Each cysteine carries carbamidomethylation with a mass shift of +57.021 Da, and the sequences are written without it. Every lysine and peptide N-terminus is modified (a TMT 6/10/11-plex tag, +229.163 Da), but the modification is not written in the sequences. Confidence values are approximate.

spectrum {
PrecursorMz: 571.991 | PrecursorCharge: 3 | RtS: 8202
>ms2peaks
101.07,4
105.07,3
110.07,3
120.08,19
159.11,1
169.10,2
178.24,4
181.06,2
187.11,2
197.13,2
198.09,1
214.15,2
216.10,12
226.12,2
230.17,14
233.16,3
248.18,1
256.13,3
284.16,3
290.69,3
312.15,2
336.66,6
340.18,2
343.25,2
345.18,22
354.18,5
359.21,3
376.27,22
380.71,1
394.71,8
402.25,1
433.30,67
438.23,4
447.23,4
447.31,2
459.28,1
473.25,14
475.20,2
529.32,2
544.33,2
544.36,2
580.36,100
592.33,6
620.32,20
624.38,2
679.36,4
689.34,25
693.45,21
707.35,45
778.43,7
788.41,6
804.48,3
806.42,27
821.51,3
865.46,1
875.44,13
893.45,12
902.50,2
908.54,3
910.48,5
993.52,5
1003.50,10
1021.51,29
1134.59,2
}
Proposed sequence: ENFSVSQIFGK
Assignment confidence: secure, 99%
Chemical formula: C73[13C]8H126N16[15N]2O22; Calculated mass: 1712.9503 Da; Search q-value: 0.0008; From protein: AB hydrolase-1 domain-containing protein (EPHX2, A0ABI7ZL20); Specificity: one end was not made by the enzyme; Residues the ladder does not order: none
Interpreted peaks: 376.27 = y1, 433.30 = y2, 580.36 = y3, 290.69 = y3^2, 693.45 = y4, 821.51 = y5, 908.54 = y6, 359.21 = b1, 473.25 = b2, 620.32 = b3, 707.35 = b4, 806.42 = b5, 893.45 = b6, 1021.51 = b7, 1134.59 = b8, 804.48 = y5-NH3, 689.34 = b4-H2O, 788.41 = b5-H2O, 875.44 = b6-H2O, 1003.50 = b7-H2O, 592.33 = a3, 679.36 = a4, 778.43 = a5, 865.46 = a6, 993.52 = a7, 159.11 = int SV-CO, 169.10 = int SV-H2O, 187.11 = int SV, 198.09 = int SQ-H2O, 216.10 = int SQ, 101.07 = imm(Q), 120.08 = imm(F), 230.17 = cleaved tag

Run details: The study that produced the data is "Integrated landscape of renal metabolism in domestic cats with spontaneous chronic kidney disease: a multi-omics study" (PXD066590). The sample material stems from Felis catus. Recorded for this sample: material: kidney cortex. Digest: trypsin. Tandem mass spectra were obtained on Orbitrap Fusion Lumos.